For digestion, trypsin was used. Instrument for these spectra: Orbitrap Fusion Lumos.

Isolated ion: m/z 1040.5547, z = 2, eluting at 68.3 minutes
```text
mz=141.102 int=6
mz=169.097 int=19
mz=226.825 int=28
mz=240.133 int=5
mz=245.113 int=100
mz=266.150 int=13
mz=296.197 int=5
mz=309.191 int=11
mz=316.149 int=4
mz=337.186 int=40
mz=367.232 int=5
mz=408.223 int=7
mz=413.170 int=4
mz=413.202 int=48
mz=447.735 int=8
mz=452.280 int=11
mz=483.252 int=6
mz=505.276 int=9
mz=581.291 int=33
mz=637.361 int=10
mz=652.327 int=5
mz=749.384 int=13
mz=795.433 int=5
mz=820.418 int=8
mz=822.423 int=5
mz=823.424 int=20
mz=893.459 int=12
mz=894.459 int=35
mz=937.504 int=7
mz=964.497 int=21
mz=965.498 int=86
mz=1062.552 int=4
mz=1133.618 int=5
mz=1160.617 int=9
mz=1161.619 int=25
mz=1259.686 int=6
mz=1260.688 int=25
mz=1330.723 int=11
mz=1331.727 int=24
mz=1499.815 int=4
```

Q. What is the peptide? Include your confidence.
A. [TMTpro]-FGQGEAAPVVAPAPAPAPE, 0.99

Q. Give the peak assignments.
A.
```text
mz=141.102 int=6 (internal-AP-CO)
mz=169.097 int=19 (internal-AP)
mz=226.825 int=28 (unknown)
mz=240.133 int=5 (internal-AAP)
mz=245.113 int=100 (y2)
mz=266.150 int=13 (internal-PAP)
mz=296.197 int=5 (internal-PVV)
mz=309.191 int=11 (unknown)
mz=316.149 int=4 (y3)
mz=337.186 int=40 (internal-APAP)
mz=367.232 int=5 (internal-APVV)
mz=408.223 int=7 (unknown)
mz=413.170 int=4 (unknown)
mz=413.202 int=48 (y4)
mz=447.735 int=8 (unknown)
mz=452.280 int=11 (b1)
mz=483.252 int=6 (unknown)
mz=505.276 int=9 (internal-PAPAPA)
mz=581.291 int=33 (y6)
mz=637.361 int=10 (b3)
mz=652.327 int=5 (y7)
mz=749.384 int=13 (y8)
mz=795.433 int=5 (a5)
mz=820.418 int=8 (y9)
mz=822.423 int=5 (unknown)
mz=823.424 int=20 (b5)
mz=893.459 int=12 (unknown)
mz=894.459 int=35 (b6)
mz=937.504 int=7 (a7)
mz=964.497 int=21 (unknown)
mz=965.498 int=86 (b7)
mz=1062.552 int=4 (b8)
mz=1133.618 int=5 (a9)
mz=1160.617 int=9 (unknown)
mz=1161.619 int=25 (b9)
mz=1259.686 int=6 (unknown)
mz=1260.688 int=25 (b10)
mz=1330.723 int=11 (unknown)
mz=1331.727 int=24 (b11)
mz=1499.815 int=4 (b13)
```

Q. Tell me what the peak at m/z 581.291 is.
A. m/z 581.291 represents y6, namely the last 6 residues (PAPAPE), charge 1+.

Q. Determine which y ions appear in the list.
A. y2, y3, y4, y6, y7, y8 and y9.

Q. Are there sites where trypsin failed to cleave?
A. None present.

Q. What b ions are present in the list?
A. b1, b3, b5, b6, b7, b8, b9, b10, b11 and b13.